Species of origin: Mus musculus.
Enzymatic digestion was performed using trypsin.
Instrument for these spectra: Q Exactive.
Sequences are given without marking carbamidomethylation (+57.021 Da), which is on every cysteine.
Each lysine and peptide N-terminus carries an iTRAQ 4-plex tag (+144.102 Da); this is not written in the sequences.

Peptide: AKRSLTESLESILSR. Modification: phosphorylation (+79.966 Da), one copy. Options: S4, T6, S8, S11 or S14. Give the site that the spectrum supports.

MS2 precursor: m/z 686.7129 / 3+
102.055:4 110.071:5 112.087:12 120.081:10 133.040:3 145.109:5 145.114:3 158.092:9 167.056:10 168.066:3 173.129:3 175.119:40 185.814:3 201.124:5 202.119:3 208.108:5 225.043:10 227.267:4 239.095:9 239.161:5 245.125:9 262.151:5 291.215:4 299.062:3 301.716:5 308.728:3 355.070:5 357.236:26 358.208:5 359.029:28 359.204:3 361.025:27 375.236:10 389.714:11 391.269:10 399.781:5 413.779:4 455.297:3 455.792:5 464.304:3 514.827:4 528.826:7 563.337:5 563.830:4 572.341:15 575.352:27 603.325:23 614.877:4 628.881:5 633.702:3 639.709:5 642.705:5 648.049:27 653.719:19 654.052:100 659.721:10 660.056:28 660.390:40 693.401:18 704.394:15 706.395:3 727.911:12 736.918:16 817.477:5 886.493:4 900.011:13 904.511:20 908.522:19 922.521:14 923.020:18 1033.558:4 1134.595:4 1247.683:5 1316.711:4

The modification lies on S4, hence AKRS[Phospho]LTESLESILSR. Placement on S4 fits y10 at 1134.595 and y11 at 1247.683; placement on T6 does not. For y8 at 904.511, y10 at 1134.595 and y11 at 1247.683, S4 gives a match and placement on S8 gives none. Supporting ion data: y5 at 575.352, y6 at 704.394 and y8 at 904.511. Fit: S4, not S11.

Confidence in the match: 0.99
Peak labels: y1 at 175.119, y2 at 262.151, y3 at 375.236, y5 at 575.352, y6 at 704.394, y7 at 817.477, y8 at 904.511, y9 at 1033.558, y10 at 1134.595, y11 at 1247.683, y1-NH3 at 158.092, y2-NH3 at 245.125, y3-NH3 at 358.208, y8-H2O at 886.493, y12-H3PO4 at 1316.711, b4-H3PO4++ at 357.236, b5-H3PO4++ at 413.779, b6-H3PO4++ at 464.304, b7-H3PO4++ at 528.826, b8-H3PO4++ at 572.341, b9-H3PO4++ at 628.881, b10-H3PO4++ at 693.401, b11-H3PO4++ at 736.918, prec-H3PO4+++ at 654.052, internal SL-CO at 173.129, internal SL at 201.124, Imm-E at 102.055, Imm-R-NH3 at 112.087, whole tag at 145.109